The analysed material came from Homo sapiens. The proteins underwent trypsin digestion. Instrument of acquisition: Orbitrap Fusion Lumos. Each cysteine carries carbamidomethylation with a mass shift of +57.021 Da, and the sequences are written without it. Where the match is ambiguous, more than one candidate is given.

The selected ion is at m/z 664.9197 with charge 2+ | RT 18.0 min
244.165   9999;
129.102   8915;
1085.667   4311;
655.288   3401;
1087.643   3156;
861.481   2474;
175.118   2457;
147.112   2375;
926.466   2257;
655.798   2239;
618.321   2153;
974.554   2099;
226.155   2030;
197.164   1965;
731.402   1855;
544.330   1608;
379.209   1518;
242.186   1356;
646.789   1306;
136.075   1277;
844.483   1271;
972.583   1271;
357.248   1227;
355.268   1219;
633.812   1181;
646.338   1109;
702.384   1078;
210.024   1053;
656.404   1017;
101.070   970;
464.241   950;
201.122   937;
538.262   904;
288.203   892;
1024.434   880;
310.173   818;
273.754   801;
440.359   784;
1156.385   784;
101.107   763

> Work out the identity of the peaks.
147.112 y1
244.165 y2
357.248 y3
310.173 y5^2
861.481 y7
974.554 y8
1087.643 y9
544.330 y9^2
242.186 b2
355.268 b3
972.583 b8
1085.667 b9
129.102 y1-18
226.155 y2-18
101.107 a1
656.404 parent-17^2

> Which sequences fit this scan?
KIIIKNFDIPK [0.99]